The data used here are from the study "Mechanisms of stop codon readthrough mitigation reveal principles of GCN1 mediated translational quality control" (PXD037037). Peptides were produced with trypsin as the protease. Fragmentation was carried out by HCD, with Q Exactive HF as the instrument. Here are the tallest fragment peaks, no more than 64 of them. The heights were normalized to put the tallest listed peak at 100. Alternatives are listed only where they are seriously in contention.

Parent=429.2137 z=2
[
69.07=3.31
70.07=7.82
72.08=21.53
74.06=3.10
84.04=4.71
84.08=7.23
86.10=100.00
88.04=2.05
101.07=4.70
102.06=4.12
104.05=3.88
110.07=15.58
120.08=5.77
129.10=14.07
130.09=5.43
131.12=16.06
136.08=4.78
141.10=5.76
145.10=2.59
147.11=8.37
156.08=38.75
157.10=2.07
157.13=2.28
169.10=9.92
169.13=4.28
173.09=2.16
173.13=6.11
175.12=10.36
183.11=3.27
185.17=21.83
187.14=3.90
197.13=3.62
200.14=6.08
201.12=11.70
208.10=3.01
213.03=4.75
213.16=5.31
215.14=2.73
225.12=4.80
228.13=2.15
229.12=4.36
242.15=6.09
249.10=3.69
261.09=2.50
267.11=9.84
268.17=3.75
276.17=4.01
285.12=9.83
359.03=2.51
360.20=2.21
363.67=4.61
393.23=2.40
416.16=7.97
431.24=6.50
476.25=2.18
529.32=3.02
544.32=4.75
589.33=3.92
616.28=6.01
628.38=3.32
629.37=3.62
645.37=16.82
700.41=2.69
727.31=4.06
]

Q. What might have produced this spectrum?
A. IQSLMEH
Posterior probability: 0.90

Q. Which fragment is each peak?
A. 84.04 (immonium E-18), 86.10 (immonium L/I), 101.07 (immonium Q), 102.06 (immonium E), 104.05 (immonium M), 110.07 (immonium H), 156.08 (y1), 173.13 (internal SL-28), 183.11 (internal SL-18), 201.12 (internal SL), 225.12 (b2-17), 242.15 (b2), 261.09 (internal ME), 267.11 (y2-18), 285.12 (y2), 363.67 (y6-18^2+), 416.16 (y3), 616.28 (y5), 727.31 (y6-17)

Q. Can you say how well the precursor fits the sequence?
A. We calculate m/z 429.2129, so the error is +1.8 ppm.

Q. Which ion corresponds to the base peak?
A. m/z 86.10 is assigned as immonium L/I, that is, the immonium ion of leucine or isoleucine.

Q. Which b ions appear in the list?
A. b2.

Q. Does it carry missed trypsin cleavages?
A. No.